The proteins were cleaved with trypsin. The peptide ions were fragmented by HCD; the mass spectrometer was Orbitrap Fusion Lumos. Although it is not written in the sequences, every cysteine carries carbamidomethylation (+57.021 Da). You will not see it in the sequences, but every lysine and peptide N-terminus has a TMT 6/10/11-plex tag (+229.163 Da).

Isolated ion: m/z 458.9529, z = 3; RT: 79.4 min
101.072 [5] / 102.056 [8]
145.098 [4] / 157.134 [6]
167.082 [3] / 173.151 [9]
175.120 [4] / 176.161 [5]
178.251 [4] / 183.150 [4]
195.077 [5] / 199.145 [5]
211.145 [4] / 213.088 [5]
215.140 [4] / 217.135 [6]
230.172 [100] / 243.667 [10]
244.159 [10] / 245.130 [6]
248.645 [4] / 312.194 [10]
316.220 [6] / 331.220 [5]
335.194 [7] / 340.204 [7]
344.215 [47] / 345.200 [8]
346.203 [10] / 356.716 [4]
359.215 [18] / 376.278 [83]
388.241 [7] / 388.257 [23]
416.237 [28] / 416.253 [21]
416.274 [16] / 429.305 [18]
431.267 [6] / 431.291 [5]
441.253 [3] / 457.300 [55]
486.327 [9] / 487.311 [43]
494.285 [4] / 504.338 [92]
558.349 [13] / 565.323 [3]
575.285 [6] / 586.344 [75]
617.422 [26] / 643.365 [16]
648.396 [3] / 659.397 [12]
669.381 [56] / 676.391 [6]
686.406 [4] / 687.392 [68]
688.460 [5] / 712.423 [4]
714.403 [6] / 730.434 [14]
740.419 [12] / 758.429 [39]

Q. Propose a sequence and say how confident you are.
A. NLETALQK, probability 99%

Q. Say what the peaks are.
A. 101.072 = Q immonium, 102.056 = E immonium, 230.172 = intact tag, 244.159 = y2-17^2, 316.220 = a1, 344.215 = b1, 376.278 = y1, 429.305 = a2, 457.300 = b2, 486.327 = y2-18, 487.311 = y2-17, 504.338 = y2, 558.349 = a3, 586.344 = b3, 617.422 = y3, 659.397 = a4, 669.381 = b4-18, 687.392 = b4, 688.460 = y4, 730.434 = a5, 740.419 = b5-18, 758.429 = b5

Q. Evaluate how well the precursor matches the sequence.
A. Calculated m/z: 458.9501; error: +6.1 ppm.

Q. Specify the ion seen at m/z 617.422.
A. m/z 617.422 is assigned as y3, that is, the last 3 residues (LQK), charge 1+.

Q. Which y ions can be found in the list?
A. y1, y2, y3 and y4.

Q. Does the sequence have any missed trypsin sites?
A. No missed sites.